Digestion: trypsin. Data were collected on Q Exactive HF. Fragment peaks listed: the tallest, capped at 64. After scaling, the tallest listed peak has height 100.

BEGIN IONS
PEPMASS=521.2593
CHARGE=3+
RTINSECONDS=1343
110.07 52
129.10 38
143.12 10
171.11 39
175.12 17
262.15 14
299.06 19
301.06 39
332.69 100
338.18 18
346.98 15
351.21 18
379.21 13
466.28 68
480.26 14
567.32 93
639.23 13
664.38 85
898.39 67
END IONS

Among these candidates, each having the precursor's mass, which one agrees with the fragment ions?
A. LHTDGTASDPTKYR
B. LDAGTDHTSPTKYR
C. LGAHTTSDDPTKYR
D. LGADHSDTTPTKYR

Answer: C, LGAHTTSDDPTKYR.

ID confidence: 99%
Peak labels: 332.69: y5^2, 567.32: y4, 664.38: y5, 466.28: y3, 898.39: b9, 110.07: imm H, 171.11: b2, 338.18: y2, 351.21: a4, 175.12: y1, 480.26: b5, 379.21: b4, 143.12: a2